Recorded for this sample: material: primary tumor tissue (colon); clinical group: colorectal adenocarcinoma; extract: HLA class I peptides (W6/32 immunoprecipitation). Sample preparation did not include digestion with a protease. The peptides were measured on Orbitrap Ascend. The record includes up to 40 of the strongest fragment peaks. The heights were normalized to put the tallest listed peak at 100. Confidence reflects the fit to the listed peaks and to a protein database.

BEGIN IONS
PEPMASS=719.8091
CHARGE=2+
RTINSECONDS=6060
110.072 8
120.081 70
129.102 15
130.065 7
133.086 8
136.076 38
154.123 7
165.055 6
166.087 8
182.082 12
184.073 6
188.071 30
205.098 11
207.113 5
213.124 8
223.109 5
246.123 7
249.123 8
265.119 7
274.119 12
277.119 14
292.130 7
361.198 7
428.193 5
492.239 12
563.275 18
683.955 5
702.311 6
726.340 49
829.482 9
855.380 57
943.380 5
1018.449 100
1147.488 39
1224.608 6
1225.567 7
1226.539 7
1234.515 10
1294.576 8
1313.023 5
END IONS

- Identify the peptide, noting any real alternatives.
  GSFEYEYAMRW
Confidence in the match: secure, 99%
Close rivals: none close

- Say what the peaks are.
  y1 205.098 | y2 361.198 | y3 492.239 | y4 563.275 | y5 726.340 | y6 855.380 | y6++ 428.193 | y7 1018.449 | y8 1147.488 | b3 292.130 | b10 1234.515 | b3-H2O 274.119 | internal-FE-CO 249.123 | internal-FE 277.119 | F immonium 120.081 | Y immonium 136.076

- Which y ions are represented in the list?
  y1, y2, y3, y4, y5, y6, y7 and y8.

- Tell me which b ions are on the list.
  b3 and b10.